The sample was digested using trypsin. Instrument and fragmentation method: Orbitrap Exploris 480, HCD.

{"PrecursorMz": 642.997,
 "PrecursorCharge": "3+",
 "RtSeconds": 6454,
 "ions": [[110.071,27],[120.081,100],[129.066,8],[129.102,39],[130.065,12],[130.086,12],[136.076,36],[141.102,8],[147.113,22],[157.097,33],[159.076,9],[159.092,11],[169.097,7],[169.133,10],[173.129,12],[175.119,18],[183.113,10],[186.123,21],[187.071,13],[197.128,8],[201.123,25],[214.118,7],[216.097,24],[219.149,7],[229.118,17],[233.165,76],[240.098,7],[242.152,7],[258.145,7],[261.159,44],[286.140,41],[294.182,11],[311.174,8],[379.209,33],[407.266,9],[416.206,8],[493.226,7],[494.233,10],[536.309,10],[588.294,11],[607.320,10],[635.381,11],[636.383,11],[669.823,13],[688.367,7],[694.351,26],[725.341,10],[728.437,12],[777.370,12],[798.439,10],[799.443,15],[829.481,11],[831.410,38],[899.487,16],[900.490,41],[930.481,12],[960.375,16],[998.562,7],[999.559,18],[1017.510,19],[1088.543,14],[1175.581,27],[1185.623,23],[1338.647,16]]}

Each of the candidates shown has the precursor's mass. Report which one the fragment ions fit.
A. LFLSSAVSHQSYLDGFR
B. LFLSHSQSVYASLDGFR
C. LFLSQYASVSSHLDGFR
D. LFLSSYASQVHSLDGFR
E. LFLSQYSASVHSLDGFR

The answer is E.

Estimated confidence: confident, 99%
Explained peaks:
imm H: 110.071
imm F: 120.081
imm Y: 136.076
SA internal: 159.076
LS-CO internal: 173.129
y1: 175.119
LS-H2O internal: 183.113
LS internal: 201.123
SQ internal: 216.097
LD internal: 229.118
a2: 233.165
ASV internal: 258.145
b2: 261.159
y3: 379.209
y7++: 416.206
y4: 494.233
y11++: 588.294
y5: 607.320
y12++: 669.823
y6: 694.351
y13-NH3++: 725.341
y14++: 777.370
y7: 831.410
y8: 930.481
y9: 1017.510
y10: 1088.543
y11: 1175.581
y12: 1338.647
Probably co-isolated: VGEVTYVELFK [z=2] - y1 147.113, b2 157.097, b3 286.140, y2 294.182, y3 407.266, y4 536.309, y6 798.439, y7 899.487